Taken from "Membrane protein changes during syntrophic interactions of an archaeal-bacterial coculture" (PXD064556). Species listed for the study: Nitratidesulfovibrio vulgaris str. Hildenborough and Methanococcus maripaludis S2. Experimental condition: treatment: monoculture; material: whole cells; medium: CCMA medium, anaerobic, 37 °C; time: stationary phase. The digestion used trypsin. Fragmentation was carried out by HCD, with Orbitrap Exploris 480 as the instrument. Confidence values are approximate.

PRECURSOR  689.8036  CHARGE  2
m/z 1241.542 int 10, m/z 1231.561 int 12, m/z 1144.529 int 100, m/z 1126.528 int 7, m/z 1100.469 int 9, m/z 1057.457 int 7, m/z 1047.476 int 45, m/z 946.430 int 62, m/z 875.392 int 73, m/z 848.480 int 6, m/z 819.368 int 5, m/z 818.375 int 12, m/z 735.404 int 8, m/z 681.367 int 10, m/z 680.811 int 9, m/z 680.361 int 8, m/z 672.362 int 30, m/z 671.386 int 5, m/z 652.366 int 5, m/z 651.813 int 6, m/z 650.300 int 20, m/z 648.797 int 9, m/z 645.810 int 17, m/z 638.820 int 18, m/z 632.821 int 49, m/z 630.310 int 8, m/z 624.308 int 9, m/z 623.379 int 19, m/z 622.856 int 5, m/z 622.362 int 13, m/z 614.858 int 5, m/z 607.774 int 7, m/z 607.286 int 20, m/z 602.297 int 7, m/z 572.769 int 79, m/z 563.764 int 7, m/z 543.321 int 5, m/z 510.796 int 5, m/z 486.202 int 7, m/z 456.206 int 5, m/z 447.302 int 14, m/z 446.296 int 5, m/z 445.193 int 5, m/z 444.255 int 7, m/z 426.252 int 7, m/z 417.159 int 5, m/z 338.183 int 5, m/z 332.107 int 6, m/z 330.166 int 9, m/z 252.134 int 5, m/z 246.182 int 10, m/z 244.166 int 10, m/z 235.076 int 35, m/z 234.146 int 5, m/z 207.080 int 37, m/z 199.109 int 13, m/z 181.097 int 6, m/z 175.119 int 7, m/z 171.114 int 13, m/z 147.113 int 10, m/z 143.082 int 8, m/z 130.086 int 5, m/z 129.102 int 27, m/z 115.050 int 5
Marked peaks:
175.119  y1 +R
338.183  y2 +Y
602.297  y4 +TY
818.375  y6 +ES
875.392  y7 +G
946.430  y8 +A
1047.476  y9 +T
1144.529  y10 +P
572.769  y10(2+)
1231.561  y11 +S
235.076  b2 +M(ox)S
1126.528  y10-18
563.764  y10-18(2+)
607.286  y11-18(2+)
607.774  y11-17(2+)
486.202  b5-18
207.080  a2
171.114  PT-28 internal
181.097  PT-18 internal
199.109  PT internal
Peptide: M(ox)SPTAGESTYYR (prob. 0.99)
Calculated mass: 1377.5871 Da; Backbone bonds with an ion: 9 of 11; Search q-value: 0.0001; Species: Methanococcus maripaludis; Order taken from the database: E7-S8, T9-Y10